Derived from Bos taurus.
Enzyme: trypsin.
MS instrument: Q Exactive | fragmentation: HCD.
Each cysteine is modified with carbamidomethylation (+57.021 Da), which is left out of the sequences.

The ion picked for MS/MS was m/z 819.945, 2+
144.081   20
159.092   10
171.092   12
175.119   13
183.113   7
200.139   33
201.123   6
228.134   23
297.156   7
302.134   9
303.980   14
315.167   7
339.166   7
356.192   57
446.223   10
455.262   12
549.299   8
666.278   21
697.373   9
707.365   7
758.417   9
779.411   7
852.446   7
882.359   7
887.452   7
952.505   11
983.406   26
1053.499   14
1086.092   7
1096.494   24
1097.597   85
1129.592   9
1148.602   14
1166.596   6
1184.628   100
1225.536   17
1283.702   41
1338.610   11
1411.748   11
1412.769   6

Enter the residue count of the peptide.
Residues: 14.

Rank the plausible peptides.
NLQVSPLENENLIR (prob. 99%)

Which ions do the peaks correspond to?
175.119 y1; 758.417 y6; 887.452 y7; 1097.597 y9; 549.299 y9^2; 1184.628 y10; 1283.702 y11; 1411.748 y12; 228.134 b2; 356.192 b3; 455.262 b4; 697.373 y12-H2O^2; 339.166 b3-NH3; 200.139 a2; 297.156 int. QVS-H2O; 315.167 int. QVS

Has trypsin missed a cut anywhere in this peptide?
None present.

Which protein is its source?
Tyrosine-protein phosphatase non-receptor type (PTPN6, A0A3Q1M739), residues 401 to 414.

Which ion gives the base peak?
That's y10 at m/z 1184.628, in other words the last 10 residues (SPLENENLIR), charge 1+.

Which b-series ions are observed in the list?
b2, b3 and b4.